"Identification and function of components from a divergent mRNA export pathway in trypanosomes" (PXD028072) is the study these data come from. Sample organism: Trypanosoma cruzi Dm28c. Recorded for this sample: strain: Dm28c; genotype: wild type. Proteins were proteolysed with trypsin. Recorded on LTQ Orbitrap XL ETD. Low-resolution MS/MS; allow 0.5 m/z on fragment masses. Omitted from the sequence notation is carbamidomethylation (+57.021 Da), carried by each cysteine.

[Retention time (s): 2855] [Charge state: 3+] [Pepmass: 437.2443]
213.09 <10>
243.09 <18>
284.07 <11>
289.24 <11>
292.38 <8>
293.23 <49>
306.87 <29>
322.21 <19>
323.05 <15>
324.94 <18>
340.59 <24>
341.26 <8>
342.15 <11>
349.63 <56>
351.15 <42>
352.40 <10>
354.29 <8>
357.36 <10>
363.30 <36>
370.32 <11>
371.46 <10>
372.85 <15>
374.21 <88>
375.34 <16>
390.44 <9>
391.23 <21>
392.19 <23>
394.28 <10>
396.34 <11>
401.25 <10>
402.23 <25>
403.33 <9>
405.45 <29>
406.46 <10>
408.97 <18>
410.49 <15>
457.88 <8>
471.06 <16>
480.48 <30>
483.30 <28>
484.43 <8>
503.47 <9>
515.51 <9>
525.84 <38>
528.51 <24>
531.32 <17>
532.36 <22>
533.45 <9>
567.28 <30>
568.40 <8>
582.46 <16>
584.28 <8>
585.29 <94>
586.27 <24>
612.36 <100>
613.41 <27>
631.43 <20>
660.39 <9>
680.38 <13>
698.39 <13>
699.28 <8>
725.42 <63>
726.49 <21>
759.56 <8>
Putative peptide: KQILELFSGM[Oxidation]K
Match confidence: 99%
Modified residues: oxidation on M10; Monoisotopic mass: 1308.7112 Da; Intensity explained: 47%; Order not shown by the fragments: K1-I3, F7-S8, G9-K11
Marked peaks:
y(3) 351.15
y(5) 585.29
y(5)^2 293.23
y(6) 698.39
y(6)^2 349.63
b(3) 370.32
b(4) 483.30
b(5) 612.36
b(5)^2 306.87
b(6) 725.42
b(6)^2 363.30
b(8)^2 480.48
b(6)-18^2 354.29
b(10)^2 or y(10)-18^2 582.46
b(4) iso1 484.43
y(5) iso1 586.27
b(5) iso1 613.41
b(6) iso1 726.49